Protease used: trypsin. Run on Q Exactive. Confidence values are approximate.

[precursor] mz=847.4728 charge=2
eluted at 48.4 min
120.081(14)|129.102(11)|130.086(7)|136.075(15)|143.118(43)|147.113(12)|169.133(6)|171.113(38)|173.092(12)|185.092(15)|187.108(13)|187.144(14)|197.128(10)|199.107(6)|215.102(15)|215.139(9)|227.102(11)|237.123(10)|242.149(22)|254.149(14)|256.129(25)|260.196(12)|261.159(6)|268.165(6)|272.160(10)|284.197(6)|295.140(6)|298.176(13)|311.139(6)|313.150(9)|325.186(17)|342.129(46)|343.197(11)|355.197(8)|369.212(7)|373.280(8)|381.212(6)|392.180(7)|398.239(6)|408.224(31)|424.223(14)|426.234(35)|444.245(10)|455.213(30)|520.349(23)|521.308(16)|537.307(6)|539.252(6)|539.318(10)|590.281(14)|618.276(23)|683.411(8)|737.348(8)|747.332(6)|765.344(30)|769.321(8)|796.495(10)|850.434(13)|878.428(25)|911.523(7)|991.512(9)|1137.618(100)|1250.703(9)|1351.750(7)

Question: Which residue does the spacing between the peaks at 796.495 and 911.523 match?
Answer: Gap of 115.028 observed, consistent with residue mass 115.027 for aspartate (D).

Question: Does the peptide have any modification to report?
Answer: No modification to report.

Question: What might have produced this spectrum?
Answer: GIATTIPEDLYFLIK
P(correct): 99%

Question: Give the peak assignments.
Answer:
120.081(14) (immonium F)|129.102(11) (y1-H2O)|130.086(7) (y1-NH3)|136.075(15) (immonium Y)|143.118(43) (a2)|147.113(12) (y1)|169.133(6) (?)|171.113(38) (b2)|173.092(12) (internal AT)|185.092(15) (?)|187.108(13) (?)|187.144(14) (internal TI-CO)|197.128(10) (internal TI-H2O)|199.107(6) (internal PE-CO)|215.102(15) (?)|215.139(9) (internal TI)|227.102(11) (internal PE)|237.123(10) (?)|242.149(22) (b3)|254.149(14) (?)|256.129(25) (?)|260.196(12) (y2)|261.159(6) (internal FL)|268.165(6) (?)|272.160(10) (?)|284.197(6) (?)|295.140(6) (?)|298.176(13) (?)|311.139(6) (internal YF)|313.150(9) (?)|325.186(17) (b4-H2O)|342.129(46) (internal PED)|343.197(11) (b4)|355.197(8) (?)|369.212(7) (?)|373.280(8) (y3)|381.212(6) (?)|392.180(7) (internal DLY)|398.239(6) (?)|408.224(31) (?)|424.223(14) (internal LYF)|426.234(35) (b5-H2O)|444.245(10) (b5)|455.213(30) (internal IPED)|520.349(23) (y4)|521.308(16) (?)|537.307(6) (internal LYFL)|539.252(6) (internal DLYF)|539.318(10) (b6-H2O)|590.281(14) (?)|618.276(23) (internal PEDLY)|683.411(8) (y5)|737.348(8) (?)|747.332(6) (?)|765.344(30) (internal PEDLYF)|769.321(8) (?)|796.495(10) (y6)|850.434(13) (?)|878.428(25) (?)|911.523(7) (y7)|991.512(9) (?)|1137.618(100) (y9)|1250.703(9) (y10)|1351.750(7) (y11)

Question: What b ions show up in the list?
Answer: b2, b3, b4 and b5.